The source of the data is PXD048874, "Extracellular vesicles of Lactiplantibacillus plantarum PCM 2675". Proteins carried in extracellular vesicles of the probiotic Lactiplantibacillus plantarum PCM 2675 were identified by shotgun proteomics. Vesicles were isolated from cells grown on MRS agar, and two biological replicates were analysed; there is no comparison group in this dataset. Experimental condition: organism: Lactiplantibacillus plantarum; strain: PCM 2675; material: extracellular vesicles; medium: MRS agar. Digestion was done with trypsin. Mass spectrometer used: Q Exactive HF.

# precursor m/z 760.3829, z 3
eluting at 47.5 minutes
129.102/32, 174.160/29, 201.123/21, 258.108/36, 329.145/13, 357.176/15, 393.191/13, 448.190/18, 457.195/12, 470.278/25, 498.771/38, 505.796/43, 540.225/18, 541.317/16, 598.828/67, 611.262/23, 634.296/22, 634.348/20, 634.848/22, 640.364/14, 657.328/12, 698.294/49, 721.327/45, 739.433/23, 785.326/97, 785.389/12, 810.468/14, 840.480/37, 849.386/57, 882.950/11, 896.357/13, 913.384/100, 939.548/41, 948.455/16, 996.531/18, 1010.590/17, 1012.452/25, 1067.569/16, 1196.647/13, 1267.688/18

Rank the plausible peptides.
ISPKIETAVAADAVQSSAM[+15.9949]M[+15.9949]AR
Reliability: 99%

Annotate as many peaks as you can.
201.123 b2 | 258.108 int AAD | 329.145 int AADA | 357.176 int VAAD | 393.191 y3 | 448.190 y8-H2O++ | 457.195 y8++ | 470.278 b9++ | 505.796 b10++ | 540.225 y4 | 541.317 b11++ | 598.828 b12++ | 611.262 y5 | 634.296 y6-CH4SO | 634.348 b13++ | 634.848 b13++ isotope | 640.364 int PKIETA | 698.294 y6 | 721.327 y7-CH4SO | 785.326 y7 | 840.480 b8 | 849.386 y8-CH4SO | 896.357 y8-NH3 | 913.384 y8 | 939.548 b9 | 948.455 y9-CH4SO | 1010.590 b10 | 1012.452 y9 | 1196.647 b12 | 1267.688 b13

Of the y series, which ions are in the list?
y3, y4, y5, y6, y7, y8 and y9.

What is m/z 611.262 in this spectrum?
You are looking at y5 at m/z 611.262, which corresponds to the last 5 residues (AMMAR), charge 1+.

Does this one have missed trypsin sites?
Cleavage was missed after K4, for a total of 1.

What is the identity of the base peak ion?
m/z 913.384, ion y8, the last 8 residues (QSSAMMAR), charge 1+.